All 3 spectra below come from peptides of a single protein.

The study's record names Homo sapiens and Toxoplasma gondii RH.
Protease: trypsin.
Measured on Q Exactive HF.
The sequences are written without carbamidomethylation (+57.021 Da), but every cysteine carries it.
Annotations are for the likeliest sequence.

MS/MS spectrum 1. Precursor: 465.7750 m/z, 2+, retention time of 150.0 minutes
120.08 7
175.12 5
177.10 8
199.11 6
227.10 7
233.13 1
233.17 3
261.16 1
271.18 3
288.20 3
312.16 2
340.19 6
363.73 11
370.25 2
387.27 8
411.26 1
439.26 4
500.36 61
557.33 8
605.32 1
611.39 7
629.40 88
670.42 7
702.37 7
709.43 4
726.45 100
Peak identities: 175.12 is y_1, 288.20 is y_2, 387.27 is y_3, 500.36 is y_4, 629.40 is y_5, 726.45 is y_6, 363.73 is y_6^2+, 271.18 is y_2-NH3, 370.25 is y_3-NH3, 611.39 is y_5-H2O, 709.43 is y_6-NH3, 177.10 is a_2, 199.11 is internal-PE-CO, 227.10 is internal-PE, 340.19 is internal-PEL, 439.26 is internal-PELV, 120.08 is immonium F
Best hit: GFPELVLR - 0.99

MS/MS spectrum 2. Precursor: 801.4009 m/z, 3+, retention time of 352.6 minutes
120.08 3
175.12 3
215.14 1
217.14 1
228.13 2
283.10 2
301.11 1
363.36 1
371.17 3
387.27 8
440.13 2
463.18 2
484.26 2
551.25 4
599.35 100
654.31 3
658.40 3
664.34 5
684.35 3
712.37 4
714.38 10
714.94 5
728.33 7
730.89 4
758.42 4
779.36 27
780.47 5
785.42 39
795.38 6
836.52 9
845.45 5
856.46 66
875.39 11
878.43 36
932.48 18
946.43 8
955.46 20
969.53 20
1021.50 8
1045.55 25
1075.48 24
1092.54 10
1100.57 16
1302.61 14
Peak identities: 175.12 is y_1, 387.27 is y_3, 599.35 is y_5, 714.38 is y_6, 785.42 is y_7, 856.46 is y_8, 969.53 is y_9, 1100.57 is y_10, 228.13 is b_2, 955.46 is b_8, 1302.61 is b_11, 795.38 is p-H2O^3+, 371.17 is internal-PLC, 484.26 is internal-PLCL, 728.33 is internal-PLCLDE, 120.08 is immonium F
Best hit: INPLCLDEFAEMLAADPDLVR - 0.99

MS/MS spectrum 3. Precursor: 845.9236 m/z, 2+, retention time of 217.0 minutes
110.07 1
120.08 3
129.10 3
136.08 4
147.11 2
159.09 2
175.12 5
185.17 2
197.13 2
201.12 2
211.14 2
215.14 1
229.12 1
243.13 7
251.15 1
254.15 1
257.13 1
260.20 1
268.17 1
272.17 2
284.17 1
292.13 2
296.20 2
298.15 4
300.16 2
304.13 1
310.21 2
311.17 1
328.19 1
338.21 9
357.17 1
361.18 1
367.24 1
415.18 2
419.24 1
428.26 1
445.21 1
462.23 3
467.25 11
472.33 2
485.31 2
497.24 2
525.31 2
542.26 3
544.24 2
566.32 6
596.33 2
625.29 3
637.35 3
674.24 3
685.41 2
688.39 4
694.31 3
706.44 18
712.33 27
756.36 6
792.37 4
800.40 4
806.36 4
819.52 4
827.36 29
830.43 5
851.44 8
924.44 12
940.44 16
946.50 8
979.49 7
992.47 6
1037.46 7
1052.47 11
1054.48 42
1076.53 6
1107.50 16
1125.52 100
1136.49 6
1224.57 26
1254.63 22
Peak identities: 175.12 is y_1, 361.18 is y_3, 462.23 is y_4, 625.29 is y_5, 712.33 is y_6, 827.36 is y_7, 940.44 is y_8, 1054.48 is y_9, 1125.52 is y_10, 1224.57 is y_11, 338.21 is b_3, 467.25 is b_4, 566.32 is b_5, 637.35 is b_6, 445.21 is y_4-NH3, 694.31 is y_6-H2O, 1037.46 is y_9-NH3, 1107.50 is y_10-H2O, 197.13 is a_2, 310.21 is a_3, 201.12 is internal-EV-CO, 215.14 is internal-LE-CO, 229.12 is internal-EV, 243.13 is internal-LE, 136.08 is immonium Y
Best hit: (pyro)-QLLEVANLDSYTADR - 0.99

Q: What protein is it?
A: V-type proton ATPase subunit H (BN1205_039780, A0A125YWH2, Toxoplasma gondii).

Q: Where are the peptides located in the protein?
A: INPLCLDEFAEMLAADPDLVR (81-101), QLLEVANLDSYTADR (152-166), GFPELVLR (233-240).

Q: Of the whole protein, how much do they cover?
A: In residues: 44 of 475, or 9%.